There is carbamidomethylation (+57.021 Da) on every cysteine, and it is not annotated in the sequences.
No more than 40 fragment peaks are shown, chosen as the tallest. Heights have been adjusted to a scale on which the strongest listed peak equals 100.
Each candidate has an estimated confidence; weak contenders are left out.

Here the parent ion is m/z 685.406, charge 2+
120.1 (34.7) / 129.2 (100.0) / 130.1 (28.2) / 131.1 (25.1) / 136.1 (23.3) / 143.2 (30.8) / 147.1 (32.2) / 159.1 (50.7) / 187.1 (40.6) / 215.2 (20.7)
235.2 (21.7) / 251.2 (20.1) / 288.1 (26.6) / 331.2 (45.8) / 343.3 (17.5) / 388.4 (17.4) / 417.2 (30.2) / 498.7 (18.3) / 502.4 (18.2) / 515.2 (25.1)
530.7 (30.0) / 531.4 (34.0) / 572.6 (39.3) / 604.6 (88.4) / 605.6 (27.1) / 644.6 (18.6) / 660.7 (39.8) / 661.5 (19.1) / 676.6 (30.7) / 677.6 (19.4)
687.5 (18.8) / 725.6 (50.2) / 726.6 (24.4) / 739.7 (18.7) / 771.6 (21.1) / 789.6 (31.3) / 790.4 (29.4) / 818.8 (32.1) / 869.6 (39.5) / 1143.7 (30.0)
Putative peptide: KVN[Deamidated]GTAIIQLPSK 0.70
Neutral mass: 1368.797 Da
Peak labels: 129.2 -> y1-H2O, 331.2 -> y3, 869.6 -> y8, 147.1 -> y1, 676.6 -> precursor-H2O++, 343.3 -> b3

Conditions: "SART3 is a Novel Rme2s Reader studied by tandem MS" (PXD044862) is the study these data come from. Source species: Homo sapiens. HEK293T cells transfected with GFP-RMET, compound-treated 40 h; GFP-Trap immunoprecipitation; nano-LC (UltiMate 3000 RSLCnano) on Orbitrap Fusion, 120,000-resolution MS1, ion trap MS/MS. Protease used: trypsin. How were the spectra acquired? On Orbitrap Fusion, using HCD. MS2 resolution: low (0.5 m/z tolerance).